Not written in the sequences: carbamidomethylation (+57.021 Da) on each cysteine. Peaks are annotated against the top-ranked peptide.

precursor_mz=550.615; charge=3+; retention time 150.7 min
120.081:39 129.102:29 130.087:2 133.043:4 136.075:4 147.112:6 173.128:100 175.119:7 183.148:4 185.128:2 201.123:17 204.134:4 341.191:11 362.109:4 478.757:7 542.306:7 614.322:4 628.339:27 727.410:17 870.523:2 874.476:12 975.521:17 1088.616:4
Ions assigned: y1 +K (147.112); y2 +G (204.134); y3 +H (341.191); y6 +SSL (628.339); y7 +V (727.410); y8 +F (874.476); y9 +T (975.521); y10 +L (1088.616); b2 +SL (201.123); y1-18 (129.102); y1-17 (130.087); a2 (173.128); NSC internal (362.109); F immonium (120.081); C(cam) immonium (133.043)
Proposed sequence: SLNSCLTFVSSLHGK
Conf.: 99%
Modifications: only the fixed ones; Formula: C71H116N20O23S; Monoisotopic mass: 1648.8243 Da; Intensity explained: 89%; Bonds covered: 9 of 14; Protein: Xanthine dehydrogenase subunit XdhA (xdhA, Q88F21); Position in protein: 68-82; Measured neutral mass: 1648.823 Da; Residues whose order the peaks leave open: S1-L2, N3-C5, S10-L12

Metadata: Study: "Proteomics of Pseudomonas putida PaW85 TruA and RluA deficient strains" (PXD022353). Taxonomy: Pseudomonas putida KT2440. Experimental condition: strain: PaW85 (KT2440 isogenic); material: whole cells; genotype: truA deletion; medium: M9 glucose + casamino acids; time: mid-log phase. Digestion of the proteins employed trypsin. Acquired on LTQ Orbitrap XL.